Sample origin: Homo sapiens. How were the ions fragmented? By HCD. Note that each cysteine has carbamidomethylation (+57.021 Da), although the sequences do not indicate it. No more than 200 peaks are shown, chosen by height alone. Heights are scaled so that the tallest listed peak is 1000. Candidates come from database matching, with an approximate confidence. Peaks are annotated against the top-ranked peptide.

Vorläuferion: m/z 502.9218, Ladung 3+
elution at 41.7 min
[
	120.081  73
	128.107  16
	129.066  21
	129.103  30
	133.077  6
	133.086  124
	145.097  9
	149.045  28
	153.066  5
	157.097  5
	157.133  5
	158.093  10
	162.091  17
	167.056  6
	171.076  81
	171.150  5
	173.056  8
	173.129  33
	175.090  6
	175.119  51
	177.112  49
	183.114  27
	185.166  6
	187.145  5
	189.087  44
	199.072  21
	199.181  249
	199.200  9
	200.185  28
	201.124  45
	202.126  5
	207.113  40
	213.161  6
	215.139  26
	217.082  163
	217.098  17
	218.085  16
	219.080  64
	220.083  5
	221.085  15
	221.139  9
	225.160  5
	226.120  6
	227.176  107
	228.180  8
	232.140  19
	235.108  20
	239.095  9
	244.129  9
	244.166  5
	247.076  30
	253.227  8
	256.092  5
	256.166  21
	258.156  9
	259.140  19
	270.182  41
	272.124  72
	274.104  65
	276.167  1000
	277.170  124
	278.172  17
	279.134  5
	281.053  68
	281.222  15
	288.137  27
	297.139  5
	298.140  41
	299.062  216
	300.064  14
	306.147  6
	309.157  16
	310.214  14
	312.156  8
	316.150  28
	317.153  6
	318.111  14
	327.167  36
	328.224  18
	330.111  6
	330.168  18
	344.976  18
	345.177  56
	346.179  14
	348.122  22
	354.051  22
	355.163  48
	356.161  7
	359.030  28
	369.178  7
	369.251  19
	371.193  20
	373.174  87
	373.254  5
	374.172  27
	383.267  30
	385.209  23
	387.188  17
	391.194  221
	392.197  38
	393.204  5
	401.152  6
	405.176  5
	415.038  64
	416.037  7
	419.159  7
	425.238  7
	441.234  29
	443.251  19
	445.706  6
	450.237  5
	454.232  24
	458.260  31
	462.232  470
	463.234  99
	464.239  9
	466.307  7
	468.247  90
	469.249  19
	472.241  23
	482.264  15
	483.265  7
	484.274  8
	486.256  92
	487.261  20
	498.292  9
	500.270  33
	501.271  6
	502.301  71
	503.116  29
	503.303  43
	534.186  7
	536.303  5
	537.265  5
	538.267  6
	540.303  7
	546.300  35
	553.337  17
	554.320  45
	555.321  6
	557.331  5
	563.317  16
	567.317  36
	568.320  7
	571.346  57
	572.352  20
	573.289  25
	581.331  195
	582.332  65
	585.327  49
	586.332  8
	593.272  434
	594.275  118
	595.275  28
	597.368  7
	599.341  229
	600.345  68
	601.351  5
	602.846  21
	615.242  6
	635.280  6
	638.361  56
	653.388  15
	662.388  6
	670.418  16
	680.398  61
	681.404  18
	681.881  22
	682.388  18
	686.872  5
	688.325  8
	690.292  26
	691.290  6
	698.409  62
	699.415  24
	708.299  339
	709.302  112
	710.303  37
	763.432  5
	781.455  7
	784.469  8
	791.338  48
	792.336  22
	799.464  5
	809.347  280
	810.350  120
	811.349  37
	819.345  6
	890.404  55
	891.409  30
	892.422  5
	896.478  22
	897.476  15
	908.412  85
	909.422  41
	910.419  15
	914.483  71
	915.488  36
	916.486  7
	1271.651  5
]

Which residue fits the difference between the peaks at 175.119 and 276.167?
The interval measures 101.048 and matches threonine (T), residue mass 101.048.

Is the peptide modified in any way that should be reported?
Modifications to report: none.

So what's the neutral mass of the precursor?
1505.744 Da = 3 × (m/z − 1.00728).

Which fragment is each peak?
ion	m/z
y1	175.119
y2	276.167
y3	391.194
y4	462.232
y5	593.272
y5^2	297.139
y6	708.299
y7	809.347
y7^2	405.176
y8	908.412
b2	227.176
b3	328.224
b4	443.251
b5	500.270
b6	599.341
b7	698.409
b8	799.464
b9	914.483
y1-NH3	158.093
y2-H2O	258.156
y2-NH3	259.140
y5-H2O^2	288.137
y6-H2O	690.292
y7-H2O	791.338
y8-H2O	890.404
y8-H2O^2	445.706
y13-H2O^2	688.325
b3-H2O	310.214
b4-H2O	425.238
b5-H2O	482.264
b6-H2O	581.331
b7-H2O	680.398
b9-H2O	896.478
a2	199.181
a6	571.346
a7	670.418
GV-CO internal	129.103
GV internal	157.097
DG internal	173.056
VT-CO internal	173.129
VT-H2O internal	183.114
LT-CO internal	187.145
TD-CO internal	189.087
TD-H2O internal	199.072
VT internal	201.124
LT internal	215.139
TD internal	217.082
DM-CO internal	219.080
DM internal	247.076
TDG-H2O internal	256.092
GVV internal	256.166
DGV internal	272.124
TDG internal	274.104
VTD-H2O internal	298.140
LTD-H2O internal	312.156
VTD internal	316.150
DMA internal	318.111
TDM-H2O internal	330.111
LTD internal	330.168
TDM internal	348.122
DGVV internal	371.193
TDGV internal	373.174
LTDG internal	387.188
TDMA internal	419.159
a2 isotope	200.185
VT internal isotope	202.126
TD internal isotope	218.085
DM-CO internal isotope	220.083
b2 isotope	228.180
y2 isotope	277.170
y2 2nd isotope	278.172
VTD internal isotope	317.153
y3 isotope	392.197
y4 isotope	463.234
y4 2nd isotope	464.239
b5-H2O isotope	483.265
b5 isotope	501.271
a6 isotope	572.352
b6-H2O isotope	582.332
y5 isotope	594.275
y5 2nd isotope	595.275
b6 isotope	600.345
b6 2nd isotope	601.351
b7-H2O isotope	681.404
y6-H2O isotope	691.290
b7 isotope	699.415
y6 isotope	709.302
y6 2nd isotope	710.303
y7-H2O isotope	792.336
y7 isotope	810.350
y7 2nd isotope	811.349
y8-H2O isotope	891.409
b9-H2O isotope	897.476
y8 isotope	909.422
y8 2nd isotope	910.419
b9 isotope	915.488
b9 2nd isotope	916.486

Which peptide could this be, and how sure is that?
- ILTDGVVTDMADTR: 0.99